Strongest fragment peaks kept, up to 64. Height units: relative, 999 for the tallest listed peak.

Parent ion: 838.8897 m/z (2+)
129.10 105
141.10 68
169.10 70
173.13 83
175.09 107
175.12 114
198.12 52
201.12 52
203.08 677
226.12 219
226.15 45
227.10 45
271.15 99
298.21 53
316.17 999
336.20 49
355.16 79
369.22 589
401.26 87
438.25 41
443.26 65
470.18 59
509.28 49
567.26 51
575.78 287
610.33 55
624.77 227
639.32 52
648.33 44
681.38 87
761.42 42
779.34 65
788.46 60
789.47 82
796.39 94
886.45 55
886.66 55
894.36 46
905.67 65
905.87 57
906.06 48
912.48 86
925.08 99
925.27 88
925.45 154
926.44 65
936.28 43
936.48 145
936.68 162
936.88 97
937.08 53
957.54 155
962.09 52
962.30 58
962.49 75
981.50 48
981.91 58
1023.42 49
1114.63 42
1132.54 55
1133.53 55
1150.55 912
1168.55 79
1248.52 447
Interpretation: MALLPQEDATAS(ph)PPR
ID confidence: confident
Modified residues: phosphorylation on S12
Elemental formula: C68H114N19O26PS
Calculated mass: 1675.7641 Da
Share of listed intensity explained: 62%
Backbone bonds with an ion: 7 of 14
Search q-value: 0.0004
Observed mass: 1675.765 Da
Stretches of unproven order: M1-A2, P5-Q6, E7-D8, A9-S12
Annotated peaks:
a2 175.09
y1 175.12
int(PQ-CO) 198.12
b2 203.08
int(PQ) 226.12
int(ALL) 298.21
b3 316.17
int(PQE) 355.16
y3 369.22
y4-H3PO4 438.25
int(PQED) 470.18
y5-H3PO4 509.28
y11-H3PO4++ 575.78
y6-H3PO4 610.33
y11++ 624.77
y7 779.34
y8-H3PO4 796.39
y9 1023.42
y11-H3PO4 1150.55
y11 1248.52

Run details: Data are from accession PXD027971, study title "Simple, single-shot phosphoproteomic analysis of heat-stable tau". The study covers Macaca mulatta and Rattus norvegicus. Proteolytic enzyme: trypsin. Instrument | Q Exactive.